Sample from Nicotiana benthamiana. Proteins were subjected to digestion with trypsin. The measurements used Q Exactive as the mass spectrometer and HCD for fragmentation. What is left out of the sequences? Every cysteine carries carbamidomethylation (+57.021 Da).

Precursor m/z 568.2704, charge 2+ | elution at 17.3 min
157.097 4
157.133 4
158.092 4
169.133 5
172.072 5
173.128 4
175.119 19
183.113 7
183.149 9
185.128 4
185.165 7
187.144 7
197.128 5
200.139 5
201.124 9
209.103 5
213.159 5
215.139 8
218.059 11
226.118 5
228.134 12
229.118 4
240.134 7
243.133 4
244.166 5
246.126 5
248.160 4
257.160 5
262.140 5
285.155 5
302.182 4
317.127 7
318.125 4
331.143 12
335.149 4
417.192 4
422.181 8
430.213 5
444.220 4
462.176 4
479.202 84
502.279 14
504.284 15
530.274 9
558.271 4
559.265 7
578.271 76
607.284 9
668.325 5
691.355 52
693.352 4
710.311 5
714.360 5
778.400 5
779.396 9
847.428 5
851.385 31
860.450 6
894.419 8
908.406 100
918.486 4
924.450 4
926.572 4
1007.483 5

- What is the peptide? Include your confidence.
  AGVGCLVGSCR [0.99]

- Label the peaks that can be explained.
  y1+ 175.119, y2+ 335.149, y3+ 422.181, y4+ 479.202, y5+ 578.271, y6+ 691.355, y7+ 851.385, y8+ 908.406, y9+ 1007.483, b3+ 228.134, b4+ 285.155, b6+ 558.271, b8+ 714.360, y1-NH3+ 158.092, y2-NH3+ 318.125, y4-NH3+ 462.176, y7-H2O++ 417.192, a3+ 200.139, a4+ 257.160, a6+ 530.274, prec-H2O++ 559.265, int(GV) 157.097, int(LV-CO) 185.165, int(LV) 213.159, int(GC) 218.059, int(VGC) 317.127, int(GCL) 331.143, int(VGCL) 430.213